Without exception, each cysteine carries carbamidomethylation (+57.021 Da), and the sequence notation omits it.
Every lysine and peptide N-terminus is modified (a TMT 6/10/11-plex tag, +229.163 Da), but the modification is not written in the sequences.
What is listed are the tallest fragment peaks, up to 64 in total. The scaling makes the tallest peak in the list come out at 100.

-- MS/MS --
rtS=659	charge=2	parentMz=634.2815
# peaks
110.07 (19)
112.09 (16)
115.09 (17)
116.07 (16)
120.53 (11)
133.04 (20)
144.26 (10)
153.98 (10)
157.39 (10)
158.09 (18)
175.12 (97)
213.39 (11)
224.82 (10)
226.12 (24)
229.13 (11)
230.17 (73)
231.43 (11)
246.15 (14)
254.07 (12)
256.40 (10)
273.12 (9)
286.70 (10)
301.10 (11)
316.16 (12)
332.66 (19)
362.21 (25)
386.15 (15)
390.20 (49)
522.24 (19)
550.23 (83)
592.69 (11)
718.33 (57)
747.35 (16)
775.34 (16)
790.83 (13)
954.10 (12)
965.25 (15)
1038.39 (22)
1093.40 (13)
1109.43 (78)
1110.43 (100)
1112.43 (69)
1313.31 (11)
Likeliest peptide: CCPQCSAR
Estimated confidence: very strong, 98%
Modifications: only the fixed ones
Molecular formula: C45[13C]4H83N16[15N]O16S3
Monoisotopic mass: 1266.5470 Da
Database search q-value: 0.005
From protein: Extracellular matrix organizing protein FRAS1 (FRAS1, Q86XX4)
Residues: 212-219
Neutral mass: 1266.548 Da
Marked peaks: immonium R-NH3 112.09, immonium C(cam) 133.04, y1-NH3 158.09, y1 175.12, y2-NH3 229.13, whole tag 230.17, y2 246.15, y3-NH3 316.16, a1 362.21, int CPQ 386.15, b1 390.20, a2 522.24, b2 550.23, y6 718.33, a4 747.35, b4 775.34

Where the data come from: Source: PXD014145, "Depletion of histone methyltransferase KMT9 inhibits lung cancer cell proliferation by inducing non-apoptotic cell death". The material is from Homo sapiens. Experimental condition: strain: A549; material: cells; time: 3 days after transfection; medium: DMEM with 10% fetal calf serum; mixed conditions: siControl and siKMT9alpha knock-down, 4 replicates each. The proteins had been digested by trypsin. MS2 spectra: HCD, acquired on Q Exactive.